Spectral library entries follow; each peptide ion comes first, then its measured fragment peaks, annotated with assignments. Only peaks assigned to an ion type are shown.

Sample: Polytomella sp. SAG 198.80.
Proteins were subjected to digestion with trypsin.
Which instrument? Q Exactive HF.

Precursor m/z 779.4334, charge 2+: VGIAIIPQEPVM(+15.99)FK
120.08	76	imm F
129.10	56	a2
147.11	38	y1
270.18	70	b3
313.22	44	a4
341.22	229	b4
426.30	83	a5
441.21	40	y3
454.30	110	b5
573.34	254	y5-CH4SO
637.34	221	y5
766.37	202	y6
927.49	919	y8-CH4SO
991.49	999	y8
1104.56	404	y9
Conf.: very high

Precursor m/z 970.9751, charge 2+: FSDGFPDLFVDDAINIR
120.08	14	imm F
175.12	20	y1
326.17	21	internal PDL
379.16	19	a4
407.16	18	b4
586.37	71	y5
701.39	51	y6
816.42	68	y7
915.49	132	y8
1062.55	159	y9
1175.64	245	y10
1387.72	999	y12
Conf.: very high

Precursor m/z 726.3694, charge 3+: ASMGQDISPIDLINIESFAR
104.05	10	imm M
120.08	20	imm F
175.12	36	y1
201.12	51	internal IS
229.12	58	internal DI
326.17	82	internal PID
376.20	14	y3-NH3
393.23	13	y3
413.20	57	internal DISP
432.15	16	internal MGQD
439.25	15	internal PIDL
475.20	12	b5
480.26	139	y4
572.21	18	b6-H2O
609.30	318	y5
675.31	28	a7
703.31	72	b7
722.38	239	y6
772.33	55	b8-H2O
819.40	200	y7-NH3
836.43	999	y7
949.51	404	y8
1115.50	164	b11
1177.63	268	y10
Conf.: very high

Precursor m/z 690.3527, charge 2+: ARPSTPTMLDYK
129.10	23	y1-H2O
136.08	16	imm Y
147.11	19	y1
211.12	18	b2-NH3
228.15	11	b2
310.18	74	y2
425.20	25	y3
513.28	25	b5
538.29	14	y4
558.25	23	internal PTMLD
693.37	38	b7-H2O
711.38	87	b7
814.42	52	a8
842.42	155	b8
867.42	43	y7
927.51	121	a9
955.50	73	b9
1070.53	999	b10
1152.55	75	y10
1233.59	54	b11
Conf.: very high